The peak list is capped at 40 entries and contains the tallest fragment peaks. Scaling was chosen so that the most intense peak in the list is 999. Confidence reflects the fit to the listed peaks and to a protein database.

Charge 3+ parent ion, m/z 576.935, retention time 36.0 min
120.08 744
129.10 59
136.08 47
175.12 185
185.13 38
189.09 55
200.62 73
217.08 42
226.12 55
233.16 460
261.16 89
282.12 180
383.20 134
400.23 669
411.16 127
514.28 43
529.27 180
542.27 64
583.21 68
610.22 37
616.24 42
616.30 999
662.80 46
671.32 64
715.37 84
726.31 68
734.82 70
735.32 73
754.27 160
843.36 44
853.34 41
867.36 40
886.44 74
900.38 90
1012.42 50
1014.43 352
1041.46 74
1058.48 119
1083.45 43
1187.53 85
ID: FISGHEGDGNVSEPQR
P(correct): 0.99
Not ruled out: n/a
Mods: none
Formula: C72H109N23O27
Calculated monoisotopic mass: 1727.7863 Da
Explained intensity: 90%
Observed mass: 1727.783 Da
Explained peaks:
120.08	immonium F
175.12	y1
189.09	internal SE-CO
200.62	y3(2+)
217.08	internal SE
226.12	internal PQ
233.16	a2
261.16	b2
282.12	internal SGH
383.20	y3-NH3
400.23	y3
411.16	internal SGHE
514.28	a5
529.27	y4
542.27	b5
616.30	y5
662.80	y12(2+)
671.32	b6
715.37	y6
726.31	y14-NH3(2+)
734.82	y14(2+)
735.32	y14(2+) isotope
843.36	b8
886.44	y8
900.38	b9
1014.43	b10
1041.46	y10-NH3
1058.48	y10
1187.53	y11

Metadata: Origin (species): Marchantia polymorpha. Proteins were subjected to digestion with trypsin. Run on Orbitrap Exploris 480, fragmented with HCD.